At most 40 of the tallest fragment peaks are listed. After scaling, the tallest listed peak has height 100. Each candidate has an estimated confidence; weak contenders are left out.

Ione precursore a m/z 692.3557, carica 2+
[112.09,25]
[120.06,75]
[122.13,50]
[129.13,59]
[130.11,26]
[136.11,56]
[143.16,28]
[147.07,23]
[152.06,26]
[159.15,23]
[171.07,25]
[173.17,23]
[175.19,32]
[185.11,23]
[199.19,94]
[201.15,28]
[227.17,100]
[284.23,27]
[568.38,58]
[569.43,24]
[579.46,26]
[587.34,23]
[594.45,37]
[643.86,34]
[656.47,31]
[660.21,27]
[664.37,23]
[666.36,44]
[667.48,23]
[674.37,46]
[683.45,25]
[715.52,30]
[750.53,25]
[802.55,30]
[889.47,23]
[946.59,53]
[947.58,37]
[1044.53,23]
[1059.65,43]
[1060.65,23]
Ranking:
1) ILIGSSFPLS[Phospho]GGR	99%
Modifications: phosphorylation on S10; Chemical formula: C59H99N16O20P; Calculated mass: 1382.6959 Da; Precursor error: +0.7 ppm; Share of listed intensity explained: 53%; Bond coverage: 4 of 12; Order taken from the database: G4-F7, P8-G12
Peaks accounted for:
[112.09,25] = ?
[120.06,75] = immonium F
[122.13,50] = ?
[129.13,59] = ?
[130.11,26] = ?
[136.11,56] = ?
[143.16,28] = ?
[147.07,23] = ?
[152.06,26] = ?
[159.15,23] = ?
[171.07,25] = ?
[173.17,23] = ?
[175.19,32] = y1+
[185.11,23] = ?
[199.19,94] = a2+
[201.15,28] = ?
[227.17,100] = b2+
[284.23,27] = ?
[568.38,58] = y6-H3PO4+
[569.43,24] = ?
[579.46,26] = y11++
[587.34,23] = ?
[594.45,37] = ?
[643.86,34] = precursor-H3PO4++
[656.47,31] = ?
[660.21,27] = ?
[664.37,23] = ?
[666.36,44] = y6+
[667.48,23] = y6+ M+1
[674.37,46] = ?
[683.45,25] = precursor-H2O++
[715.52,30] = y7-H3PO4+
[750.53,25] = ?
[802.55,30] = y8-H3PO4+
[889.47,23] = y9-H3PO4+
[946.59,53] = y10-H3PO4+
[947.58,37] = y10-H3PO4+ M+1
[1044.53,23] = y10+
[1059.65,43] = y11-H3PO4+
[1060.65,23] = y11-H3PO4+ M+1

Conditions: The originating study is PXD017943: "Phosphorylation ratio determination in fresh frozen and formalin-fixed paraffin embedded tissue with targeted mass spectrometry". The specimen is from Homo sapiens. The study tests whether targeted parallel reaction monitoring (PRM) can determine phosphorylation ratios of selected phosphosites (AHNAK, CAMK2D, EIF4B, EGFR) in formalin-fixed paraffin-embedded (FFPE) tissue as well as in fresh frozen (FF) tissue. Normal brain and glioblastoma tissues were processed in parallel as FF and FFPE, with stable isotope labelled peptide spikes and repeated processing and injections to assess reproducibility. Recorded for this sample: material: formalin-fixed paraffin-embedded brain tissue; clinical group: normal brain. Acquisition instrument: Orbitrap Fusion Lumos. Expect fragment mass errors of up to 0.5 m/z.